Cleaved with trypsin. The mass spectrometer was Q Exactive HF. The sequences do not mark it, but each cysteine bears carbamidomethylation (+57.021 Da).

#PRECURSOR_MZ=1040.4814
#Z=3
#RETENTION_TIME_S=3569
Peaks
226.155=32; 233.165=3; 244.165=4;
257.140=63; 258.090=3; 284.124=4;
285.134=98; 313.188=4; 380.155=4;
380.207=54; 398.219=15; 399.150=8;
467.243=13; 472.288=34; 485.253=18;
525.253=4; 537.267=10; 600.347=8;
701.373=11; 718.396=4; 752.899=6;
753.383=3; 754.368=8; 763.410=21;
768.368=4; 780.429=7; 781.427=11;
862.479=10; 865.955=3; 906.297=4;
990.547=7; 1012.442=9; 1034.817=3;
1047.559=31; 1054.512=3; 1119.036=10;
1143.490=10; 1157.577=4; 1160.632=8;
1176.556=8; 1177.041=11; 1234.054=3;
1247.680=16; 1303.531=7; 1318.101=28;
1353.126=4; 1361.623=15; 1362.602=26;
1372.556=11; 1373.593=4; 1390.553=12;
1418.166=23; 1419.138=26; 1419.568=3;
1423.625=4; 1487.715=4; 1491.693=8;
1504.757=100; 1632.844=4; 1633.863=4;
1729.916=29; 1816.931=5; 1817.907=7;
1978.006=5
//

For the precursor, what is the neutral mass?
3118.422 Da, where the mass equals 3 times (m/z − 1.00728).

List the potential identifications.
HFLSPADDEMCSPKPCSIGQVYQPSIR, 0.99

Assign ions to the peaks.
226.155 int. PK, 257.140 a2, 258.090 int. PC, 284.124 int. PAD, 285.134 b2, 313.188 int. SPK, 380.207 b3-H2O, 398.219 b3, 399.150 int. PADD, 467.243 b4-H2O, 472.288 y4, 485.253 b4, 600.347 y5, 763.410 y6, 768.368 b7, 862.479 y7, 990.547 y8, 1012.442 b9, 1034.817 parent-NH3 3+, 1047.559 y9, 1054.512 y18 2+, 1119.036 y19 2+, 1143.490 b10, 1160.632 y10, 1176.556 y20 2+, 1234.054 y21 2+, 1247.680 y11, 1303.531 b11, 1318.101 y23 2+, 1353.126 y24-NH3 2+, 1361.623 y24 2+, 1372.556 b12-H2O, 1390.553 b12, 1418.166 y25 2+, 1487.715 y13-NH3, 1491.693 y26 2+, 1504.757 y13, 1632.844 y14, 1729.916 y15, 1816.931 y16

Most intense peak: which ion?
That's y13 at m/z 1504.757, in other words the last 13 residues (PCSIGQVYQPSIR), charge 1+.

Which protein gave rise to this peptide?
Uncharacterized protein (DPMN_109762, A0A9D4KAV0), residues 281 to 307; number of other genes with the same peptide: 1.